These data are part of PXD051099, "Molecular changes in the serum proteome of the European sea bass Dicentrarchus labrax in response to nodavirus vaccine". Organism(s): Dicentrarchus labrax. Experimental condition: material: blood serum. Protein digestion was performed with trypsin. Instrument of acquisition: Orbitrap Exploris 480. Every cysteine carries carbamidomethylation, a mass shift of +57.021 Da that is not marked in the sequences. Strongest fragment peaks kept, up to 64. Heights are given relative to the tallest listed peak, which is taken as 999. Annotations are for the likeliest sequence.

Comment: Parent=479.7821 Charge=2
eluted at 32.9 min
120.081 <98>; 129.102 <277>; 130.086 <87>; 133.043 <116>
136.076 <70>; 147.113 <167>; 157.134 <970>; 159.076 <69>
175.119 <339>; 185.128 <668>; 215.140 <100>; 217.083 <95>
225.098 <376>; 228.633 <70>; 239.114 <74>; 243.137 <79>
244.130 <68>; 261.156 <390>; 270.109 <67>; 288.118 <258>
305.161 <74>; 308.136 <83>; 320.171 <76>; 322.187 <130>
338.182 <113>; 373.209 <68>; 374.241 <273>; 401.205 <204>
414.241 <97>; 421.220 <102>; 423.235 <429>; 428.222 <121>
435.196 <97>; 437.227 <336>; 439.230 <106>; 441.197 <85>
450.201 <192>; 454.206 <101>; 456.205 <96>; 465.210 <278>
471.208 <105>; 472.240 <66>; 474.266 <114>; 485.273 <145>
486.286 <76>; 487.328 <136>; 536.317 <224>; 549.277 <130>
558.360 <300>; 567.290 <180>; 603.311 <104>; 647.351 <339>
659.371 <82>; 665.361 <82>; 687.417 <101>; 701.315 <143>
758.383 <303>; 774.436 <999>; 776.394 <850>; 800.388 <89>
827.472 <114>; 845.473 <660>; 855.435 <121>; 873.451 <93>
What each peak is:
* 129.102 = y1-18
* 130.086 = y1-17
* 147.113 = y1
* 157.134 = a2
* 159.076 = internal AS
* 185.128 = b2
* 217.083 = internal SE
* 244.130 = y2-17
* 261.156 = y2
* 270.109 = internal ASE-18
* 288.118 = internal ASE
* 373.209 = a4
* 374.241 = y3
* 401.205 = b4
* 423.235 = y8^2
* 472.240 = b5
* 487.328 = y4
* 558.360 = y5
* 774.436 = y7
* 845.473 = y8
Sequence: IASEALLNK [secure]
Modifications: none | Formula: C42H75N11O14 | Monoisotopic mass: 957.5495 Da | Mass error: +0.2 ppm | Explained intensity: 48% | Backbone bonds with an ion: 7 of 8 | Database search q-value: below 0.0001 | Taxon: Dicentrarchus labrax | Measured neutral mass: 957.550 Da